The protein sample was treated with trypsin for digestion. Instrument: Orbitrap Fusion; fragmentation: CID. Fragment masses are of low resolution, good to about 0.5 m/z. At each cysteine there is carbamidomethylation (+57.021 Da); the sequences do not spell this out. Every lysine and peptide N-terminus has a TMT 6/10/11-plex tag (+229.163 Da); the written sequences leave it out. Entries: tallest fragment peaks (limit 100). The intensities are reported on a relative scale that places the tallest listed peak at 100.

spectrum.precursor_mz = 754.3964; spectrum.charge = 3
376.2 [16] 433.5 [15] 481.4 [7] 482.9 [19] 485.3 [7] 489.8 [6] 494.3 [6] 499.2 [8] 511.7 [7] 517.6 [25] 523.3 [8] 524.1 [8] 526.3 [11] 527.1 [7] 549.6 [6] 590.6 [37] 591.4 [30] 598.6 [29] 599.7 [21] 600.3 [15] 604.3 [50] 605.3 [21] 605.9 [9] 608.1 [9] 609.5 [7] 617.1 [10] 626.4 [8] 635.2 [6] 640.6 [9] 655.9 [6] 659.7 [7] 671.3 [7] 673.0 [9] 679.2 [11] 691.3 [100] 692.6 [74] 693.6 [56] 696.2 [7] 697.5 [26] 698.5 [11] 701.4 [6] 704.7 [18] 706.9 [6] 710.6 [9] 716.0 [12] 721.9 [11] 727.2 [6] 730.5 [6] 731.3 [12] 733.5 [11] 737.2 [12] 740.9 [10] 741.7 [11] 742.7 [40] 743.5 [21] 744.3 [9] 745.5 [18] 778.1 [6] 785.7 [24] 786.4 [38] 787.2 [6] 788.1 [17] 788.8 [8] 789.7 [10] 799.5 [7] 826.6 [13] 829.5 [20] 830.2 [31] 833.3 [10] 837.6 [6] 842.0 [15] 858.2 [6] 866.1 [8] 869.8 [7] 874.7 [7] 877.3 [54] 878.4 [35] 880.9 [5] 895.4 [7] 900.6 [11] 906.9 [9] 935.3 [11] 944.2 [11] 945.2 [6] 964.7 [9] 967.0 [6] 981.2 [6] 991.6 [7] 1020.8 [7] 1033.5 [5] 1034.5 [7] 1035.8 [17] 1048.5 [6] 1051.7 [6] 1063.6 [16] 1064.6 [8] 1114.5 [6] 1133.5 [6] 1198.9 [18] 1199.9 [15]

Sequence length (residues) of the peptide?
The peptide has 18 residues.

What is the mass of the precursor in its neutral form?
Mass (neutral) 2260.167 Da, computed as (m/z − 1.00728) × 3.

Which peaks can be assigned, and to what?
{"b(9)++": 526.3, "b(10)++": 600.3, "y(5)": 604.3, "y(5) isotope": 605.3, "y(9)++": 605.9, "b(4)": 626.4, "y(6)": 691.3, "b(11)++": 692.6, "b(5)": 697.5, "b(5) isotope": 698.5, "b(12)++": 786.4, "b(13)++": 829.5, "y(7)": 877.3, "y(7) isotope": 878.4, "b(8)": 964.7, "y(17)++": 967.0, "b(9)": 1051.7}

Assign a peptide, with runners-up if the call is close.
VPTVAPAVSFWWSPTCAR
Confidence in the match: confident
Not ruled out: none found

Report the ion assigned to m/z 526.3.
m/z 526.3 is b(9)++: the first 9 residues (VPTVAPAVS), charge 2+.

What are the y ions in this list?
y5, y6, y7, y9 and y17.

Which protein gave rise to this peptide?
E3 ubiquitin-protein ligase (PAPYR_2311, A0ABQ8UQ38), residues 411 to 428.